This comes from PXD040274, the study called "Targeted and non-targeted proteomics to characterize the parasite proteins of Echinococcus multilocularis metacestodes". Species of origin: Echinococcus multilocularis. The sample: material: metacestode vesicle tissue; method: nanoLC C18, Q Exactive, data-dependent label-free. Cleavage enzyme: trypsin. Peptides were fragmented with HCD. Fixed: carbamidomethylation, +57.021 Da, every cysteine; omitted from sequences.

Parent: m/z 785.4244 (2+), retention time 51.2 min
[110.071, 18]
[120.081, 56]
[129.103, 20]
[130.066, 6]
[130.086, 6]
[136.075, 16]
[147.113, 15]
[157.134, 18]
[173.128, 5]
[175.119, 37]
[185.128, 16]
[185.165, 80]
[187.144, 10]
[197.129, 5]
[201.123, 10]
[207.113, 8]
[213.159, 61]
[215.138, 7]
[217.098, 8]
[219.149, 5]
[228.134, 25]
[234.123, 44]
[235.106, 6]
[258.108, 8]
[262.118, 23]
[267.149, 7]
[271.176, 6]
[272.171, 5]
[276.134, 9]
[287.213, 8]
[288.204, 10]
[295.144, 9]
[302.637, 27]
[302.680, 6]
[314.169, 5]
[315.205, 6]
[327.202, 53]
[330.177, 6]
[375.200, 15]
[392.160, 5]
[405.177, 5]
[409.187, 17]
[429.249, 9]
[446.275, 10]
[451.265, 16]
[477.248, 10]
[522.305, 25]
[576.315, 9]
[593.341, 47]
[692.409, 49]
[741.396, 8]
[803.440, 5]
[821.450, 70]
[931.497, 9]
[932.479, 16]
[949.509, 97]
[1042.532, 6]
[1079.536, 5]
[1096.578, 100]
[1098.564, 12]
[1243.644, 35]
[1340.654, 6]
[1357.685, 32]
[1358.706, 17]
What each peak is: 120.081: Imm-F; 136.075: Imm-Y; 175.119: y1; 185.165: a2; 207.113: AY-CO internal; 213.159: b2; 228.134: LN internal; 234.123: NF-CO internal; 235.106: AY internal; 258.108: QE internal; 262.118: NF internal; 267.149: FF-CO internal; 271.176: y2-NH3; 276.134: FQ internal; 288.204: y2; 295.144: FF internal; 327.202: b3; 375.200: LNF internal; 405.177: FQE internal; 409.187: NFF internal; 451.265: y3; 522.305: y4; 576.315: y5-NH3; 593.341: y5; 692.409: y6; 803.440: y7-H2O; 821.450: y7; 931.497: y8-H2O; 932.479: y8-NH3; 949.509: y8; 1096.578: y9; 1243.644: y10; 1340.654: y11-NH3; 1357.685: y11
Assignment: VLNFFQEVAAYLR
Posterior probability: 0.99
Modified residues: none
Chemical formula: C75H112N18O19
Theoretical neutral mass: 1568.8351 Da
Precursor mass error: -0.6 ppm
Matched intensity: 77%
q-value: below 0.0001
From protein: Tyrosine--tRNA ligase (EmuJ_000901500, A0A068YGL1)
Protein's organism: Echinococcus multilocularis
Measured neutral mass: 1568.834 Da